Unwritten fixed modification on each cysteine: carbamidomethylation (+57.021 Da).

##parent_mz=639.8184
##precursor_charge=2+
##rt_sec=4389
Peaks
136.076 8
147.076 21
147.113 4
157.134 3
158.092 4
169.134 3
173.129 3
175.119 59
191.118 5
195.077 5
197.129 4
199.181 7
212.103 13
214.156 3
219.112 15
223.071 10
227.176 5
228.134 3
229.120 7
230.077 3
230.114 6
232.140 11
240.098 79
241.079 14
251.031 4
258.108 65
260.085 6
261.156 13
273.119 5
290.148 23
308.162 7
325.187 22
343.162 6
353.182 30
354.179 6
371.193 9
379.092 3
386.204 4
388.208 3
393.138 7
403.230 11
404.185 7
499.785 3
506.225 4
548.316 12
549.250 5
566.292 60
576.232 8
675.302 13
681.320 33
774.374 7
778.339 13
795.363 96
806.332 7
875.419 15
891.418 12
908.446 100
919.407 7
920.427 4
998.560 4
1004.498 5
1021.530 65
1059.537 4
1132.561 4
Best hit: EQILNDYLDR (0.99)
Modifications: none; Molecular formula: C55H87N15O20; Precursor mass error: -2.3 ppm; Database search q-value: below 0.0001; Protein match: Transcription termination/antitermination protein NusA (nusA, Q1LLR5); Organism: Cupriavidus metallidurans; Stretches of unproven order: E1-Q2
Explained peaks:
ion	m/z
Imm-Y	136.076
y1-NH3	158.092
y1	175.119
int(IL-CO)	199.181
int(IL)	227.176
int(LN)	228.134
int(LD)	229.120
int(ND)	230.077
a2	230.114
b2-H2O	240.098
b2-NH3	241.079
b2	258.108
y2-NH3	273.119
y2	290.148
int(LND)	343.162
b3-H2O	353.182
b3	371.193
y3-NH3	386.204
int(NDY)	393.138
y3	403.230
int(LNDY)	506.225
y4	566.292
y5	681.320
y6-NH3	778.339
y6	795.363
y7-NH3	891.418
y7	908.446
y8-NH3	1004.498
y8	1021.530
y9-NH3	1132.561

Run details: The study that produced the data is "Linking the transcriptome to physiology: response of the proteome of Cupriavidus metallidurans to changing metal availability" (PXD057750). Sample origin: Cupriavidus metallidurans CH34. Sample conditions: medium: Tris-buffered mineral salt medium with sodium gluconate. Proteins were subjected to digestion with trypsin. Run on Orbitrap Exploris 480, fragmented with HCD.